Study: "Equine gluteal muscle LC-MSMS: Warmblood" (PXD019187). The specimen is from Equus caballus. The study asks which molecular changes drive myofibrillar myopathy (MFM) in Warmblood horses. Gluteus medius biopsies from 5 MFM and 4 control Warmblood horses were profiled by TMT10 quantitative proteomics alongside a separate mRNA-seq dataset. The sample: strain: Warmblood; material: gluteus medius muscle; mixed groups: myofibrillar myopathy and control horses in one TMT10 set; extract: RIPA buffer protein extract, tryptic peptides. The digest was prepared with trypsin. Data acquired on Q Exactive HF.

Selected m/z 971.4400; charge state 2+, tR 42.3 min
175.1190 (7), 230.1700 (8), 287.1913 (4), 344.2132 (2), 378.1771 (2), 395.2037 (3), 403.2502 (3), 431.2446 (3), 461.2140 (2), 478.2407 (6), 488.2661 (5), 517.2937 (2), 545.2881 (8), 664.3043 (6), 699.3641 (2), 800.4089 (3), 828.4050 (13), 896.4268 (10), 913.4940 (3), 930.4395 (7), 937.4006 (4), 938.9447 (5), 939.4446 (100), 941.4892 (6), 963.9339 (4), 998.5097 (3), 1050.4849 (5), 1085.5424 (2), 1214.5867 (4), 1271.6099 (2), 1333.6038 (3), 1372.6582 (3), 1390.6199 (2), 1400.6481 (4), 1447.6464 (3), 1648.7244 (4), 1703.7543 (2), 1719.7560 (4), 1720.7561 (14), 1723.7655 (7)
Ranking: {"[TMT6plex]-GGSGGPGEIGSEGEM[Oxidation]GYR": "near certain"}
Mass error: -4.3 ppm
Intensity explained: 79%
Bond coverage: 15 of 17
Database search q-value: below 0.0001
Order not shown by the fragments: P6-G7, G16-Y17
Peaks accounted for: 939.4446: precursor-CH4SO++ | 828.4050: b8+ | 545.2881: b5+ | 230.1700: tag ion | 175.1190: y1+ | 664.3043: y6-CH4SO+ | 478.2407: y4-CH4SO+ | 941.4892: b9+ | 1050.4849: y10-CH4SO+ | 488.2661: b4+ | 287.1913: b1+ | 1400.6481: b14+ | 937.4006: y9-CH4SO+ | 1214.5867: b12+ | 431.2446: b3+ | 403.2502: a3+ | 913.4940: a9+ | 800.4089: a8+ | 1333.6038: y13-CH4SO+ | 1372.6582: a14+ | 998.5097: b10+ | 1447.6464: y15-CH4SO+ | 395.2037: y3+ | 344.2132: b2+ | 1085.5424: b11+ | 699.3641: b7+ | 1271.6099: b13+ | 517.2937: a5+ | 1390.6199: y14-CH4SO+ | 378.1771: y3-NH3+